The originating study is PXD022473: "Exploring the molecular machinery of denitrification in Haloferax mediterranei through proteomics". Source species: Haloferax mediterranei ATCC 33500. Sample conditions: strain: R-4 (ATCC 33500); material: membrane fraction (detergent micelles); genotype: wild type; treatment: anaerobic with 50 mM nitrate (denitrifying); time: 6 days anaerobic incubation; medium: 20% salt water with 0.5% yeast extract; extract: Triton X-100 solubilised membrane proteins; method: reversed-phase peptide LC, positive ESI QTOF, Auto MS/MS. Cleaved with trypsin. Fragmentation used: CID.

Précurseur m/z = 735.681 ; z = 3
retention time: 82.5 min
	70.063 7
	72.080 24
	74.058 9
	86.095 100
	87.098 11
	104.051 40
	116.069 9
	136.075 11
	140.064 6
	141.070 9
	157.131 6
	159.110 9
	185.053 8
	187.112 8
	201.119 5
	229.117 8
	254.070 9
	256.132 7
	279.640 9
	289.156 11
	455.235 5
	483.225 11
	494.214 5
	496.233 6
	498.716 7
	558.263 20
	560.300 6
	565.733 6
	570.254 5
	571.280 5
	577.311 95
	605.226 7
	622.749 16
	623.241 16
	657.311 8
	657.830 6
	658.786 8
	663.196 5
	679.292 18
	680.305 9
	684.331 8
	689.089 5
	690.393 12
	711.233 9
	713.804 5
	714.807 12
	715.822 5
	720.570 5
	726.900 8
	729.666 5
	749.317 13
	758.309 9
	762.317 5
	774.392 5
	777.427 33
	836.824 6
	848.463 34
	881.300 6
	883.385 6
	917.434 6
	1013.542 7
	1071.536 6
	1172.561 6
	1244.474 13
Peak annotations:
* 70.063 = immonium P
* 86.095 = immonium L/I
* 87.098 = immonium L/I isotope
* 104.051 = immonium M
* 229.117 = int. DL
* 289.156 = y5^2
* 455.235 = a5
* 483.225 = b5
* 498.716 = b10-H2O^2
* 577.311 = y5
* 622.749 = b12^2
* 679.292 = b13^2
* 690.393 = y6
* 714.807 = b14^2
* 729.666 = parent-H2O^3
* 749.317 = b15-H2O^2
* 758.309 = b15^2
* 777.427 = y7
* 848.463 = y8
* 883.385 = b9
* 1244.474 = b12
Assignment: DGGPRPDSTMDDLASLPSAFR [0.90]
Mods: none
Cleavages seen: 7 of 20
Precursor neutral mass: 2204.021 Da